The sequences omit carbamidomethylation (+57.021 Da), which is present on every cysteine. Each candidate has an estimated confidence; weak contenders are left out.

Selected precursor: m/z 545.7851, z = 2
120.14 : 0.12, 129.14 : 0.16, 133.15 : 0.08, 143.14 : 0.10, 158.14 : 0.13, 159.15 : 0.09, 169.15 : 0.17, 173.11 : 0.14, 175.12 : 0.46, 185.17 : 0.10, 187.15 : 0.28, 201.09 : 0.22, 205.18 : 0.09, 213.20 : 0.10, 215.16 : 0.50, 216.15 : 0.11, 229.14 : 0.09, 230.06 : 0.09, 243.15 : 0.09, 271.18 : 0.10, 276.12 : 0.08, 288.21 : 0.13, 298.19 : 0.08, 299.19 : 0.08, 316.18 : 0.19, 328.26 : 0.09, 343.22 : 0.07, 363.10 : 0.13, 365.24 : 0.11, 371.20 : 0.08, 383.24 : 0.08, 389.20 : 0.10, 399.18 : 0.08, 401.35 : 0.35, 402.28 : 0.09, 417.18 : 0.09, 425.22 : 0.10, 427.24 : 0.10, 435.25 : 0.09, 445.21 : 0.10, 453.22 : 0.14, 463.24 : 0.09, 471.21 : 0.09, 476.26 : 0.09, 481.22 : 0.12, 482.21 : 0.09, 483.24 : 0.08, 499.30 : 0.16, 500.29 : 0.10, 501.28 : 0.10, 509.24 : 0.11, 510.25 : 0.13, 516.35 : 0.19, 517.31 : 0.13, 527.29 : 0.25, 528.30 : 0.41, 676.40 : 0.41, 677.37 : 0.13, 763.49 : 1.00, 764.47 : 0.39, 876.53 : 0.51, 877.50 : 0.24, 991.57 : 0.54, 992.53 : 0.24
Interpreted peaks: y1-NH3 = 158.14, y1 = 175.12, a2 = 187.15, b2 = 215.16, y2-NH3 = 271.18, y2 = 288.21, b3 = 328.26, y3 = 401.35, y3 M+1 = 402.28, y4-NH3 = 499.30, y4 = 516.35, y5 = 676.40, y5 M+1 = 677.37, y6 = 763.49, y6 M+1 = 764.47, y7 = 876.53, y7 M+1 = 877.50, y8 = 991.57, y8 M+1 = 992.53
Top candidate: VDLSCDLLR
Match confidence: confident, 99%
Elemental formula: C45H79N13O16S; Matched intensity: 53%; Source protein: Uncharacterized protein (Tb11.47.0024, Q387C7); Location: 558-566; Neutral mass: 1089.556 Da

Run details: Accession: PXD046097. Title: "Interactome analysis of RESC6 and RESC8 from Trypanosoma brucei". The material is from Trypanosoma brucei. Sample details: strain: procyclic form 29-13; material: mitochondrial extract; extract: streptavidin pulldown of biotinylated proteins; genotype: RESC8-TurboID, RESC14 RNAi. Protease: trypsin. Mass spectrometer Orbitrap Fusion Lumos, fragmentation HCD. Fragment masses are of low resolution, good to about 0.5 m/z.